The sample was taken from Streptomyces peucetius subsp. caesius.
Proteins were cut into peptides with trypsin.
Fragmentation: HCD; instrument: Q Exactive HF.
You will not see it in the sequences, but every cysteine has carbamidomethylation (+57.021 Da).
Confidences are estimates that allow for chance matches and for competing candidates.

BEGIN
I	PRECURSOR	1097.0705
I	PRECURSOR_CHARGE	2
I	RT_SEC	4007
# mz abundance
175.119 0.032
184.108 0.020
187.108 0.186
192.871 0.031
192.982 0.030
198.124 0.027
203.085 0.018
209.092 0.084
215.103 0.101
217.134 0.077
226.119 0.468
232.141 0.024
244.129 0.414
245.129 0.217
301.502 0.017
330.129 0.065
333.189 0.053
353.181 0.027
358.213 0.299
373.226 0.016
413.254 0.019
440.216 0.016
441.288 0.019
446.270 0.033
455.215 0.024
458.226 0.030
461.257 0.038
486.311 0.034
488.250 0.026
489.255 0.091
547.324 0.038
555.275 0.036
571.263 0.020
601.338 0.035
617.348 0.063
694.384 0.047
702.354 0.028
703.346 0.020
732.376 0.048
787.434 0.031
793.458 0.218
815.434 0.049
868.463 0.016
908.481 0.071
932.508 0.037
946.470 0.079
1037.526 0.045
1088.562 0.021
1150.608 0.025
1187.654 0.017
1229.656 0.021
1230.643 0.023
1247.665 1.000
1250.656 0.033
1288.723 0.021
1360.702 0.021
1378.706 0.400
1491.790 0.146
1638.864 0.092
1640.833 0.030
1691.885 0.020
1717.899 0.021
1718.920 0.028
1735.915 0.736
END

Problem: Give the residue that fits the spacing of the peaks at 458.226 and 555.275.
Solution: A residue mass of 97.053, that of proline (P), matches the observed gap of 97.049.

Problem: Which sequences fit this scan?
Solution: DVDKPFLMPIEDVFTITGR
Conf.: 0.99

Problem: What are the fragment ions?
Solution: 175.119 (y(1)) | 187.108 (a(2)) | 215.103 (b(2)) | 217.134 (internal-PF-CO) | 232.141 (y(2)) | 244.129 (internal-DK) | 245.129 (internal-PF) | 330.129 (b(3)) | 333.189 (y(3)) | 358.213 (internal-PFL) | 373.226 (internal-KPF) | 440.216 (b(4)-H2O) | 446.270 (y(4)) | 455.215 (internal-PIED) | 458.226 (b(4)) | 486.311 (internal-KPFL) | 488.250 (internal-DKPF) | 489.255 (internal-PFLM) | 547.324 (y(5)) | 555.275 (b(5)) | 694.384 (y(6)) | 702.354 (b(6)) | 787.434 (a(7)) | 793.458 (y(7)) | 815.434 (b(7)) | 868.463 (y(15) 2+) | 908.481 (y(8)) | 932.508 (y(16) 2+) | 946.470 (b(8)) | 1037.526 (y(9)) | 1088.562 (prec-NH3 2+) | 1150.608 (y(10)) | 1229.656 (y(11)-H2O) | 1230.643 (y(11)-NH3) | 1247.665 (y(11)) | 1360.702 (y(12)-H2O) | 1378.706 (y(12)) | 1491.790 (y(13)) | 1638.864 (y(14)) | 1717.899 (y(15)-H2O) | 1735.915 (y(15))

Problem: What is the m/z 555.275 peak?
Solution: m/z 555.275 = b(5); the first 5 residues (DVDKP), charge 1+.

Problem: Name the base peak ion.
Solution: m/z 1247.665: y(11), the last 11 residues (PIEDVFTITGR), charge 1+.

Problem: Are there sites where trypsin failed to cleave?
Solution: It has none.

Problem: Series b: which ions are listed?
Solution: b2, b3, b4, b5, b6, b7 and b8.